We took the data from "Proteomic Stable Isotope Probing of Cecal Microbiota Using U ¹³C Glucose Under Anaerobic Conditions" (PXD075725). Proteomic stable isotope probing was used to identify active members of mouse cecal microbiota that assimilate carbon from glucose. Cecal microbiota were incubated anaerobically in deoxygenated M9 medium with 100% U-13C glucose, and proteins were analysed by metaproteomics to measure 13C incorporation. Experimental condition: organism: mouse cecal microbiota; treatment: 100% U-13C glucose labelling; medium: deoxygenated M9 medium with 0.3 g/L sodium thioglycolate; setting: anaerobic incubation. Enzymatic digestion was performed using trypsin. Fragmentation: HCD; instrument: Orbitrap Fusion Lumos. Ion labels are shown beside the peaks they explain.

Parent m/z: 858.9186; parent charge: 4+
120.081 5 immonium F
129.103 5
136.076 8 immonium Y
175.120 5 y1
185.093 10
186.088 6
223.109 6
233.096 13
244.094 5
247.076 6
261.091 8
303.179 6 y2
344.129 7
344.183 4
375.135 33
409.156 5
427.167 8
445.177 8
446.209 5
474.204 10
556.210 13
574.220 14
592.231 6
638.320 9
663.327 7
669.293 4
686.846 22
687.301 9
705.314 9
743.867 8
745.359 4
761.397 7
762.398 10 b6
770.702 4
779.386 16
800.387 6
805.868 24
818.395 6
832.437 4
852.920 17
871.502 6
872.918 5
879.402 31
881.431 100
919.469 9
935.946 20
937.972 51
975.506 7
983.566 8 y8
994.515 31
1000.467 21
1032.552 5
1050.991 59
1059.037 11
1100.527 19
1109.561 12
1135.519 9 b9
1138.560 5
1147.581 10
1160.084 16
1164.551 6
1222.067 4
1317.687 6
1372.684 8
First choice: KYLIEDEEDPNSENDFGNNIIPNLLKDQR (prob. 60%); another sequence or form (prob. 40%)
Further peaks fit a co-eluting peptide: ANITGIDLSAGMLDVAR, charge 2, m/z 858.95; its peaks: 186.088: b2 | 761.397: y7 | 832.437: y8 | 919.469: y9 | 1032.552: y10 | 1147.581: y11 | 1317.687: y13 | 1372.684: b14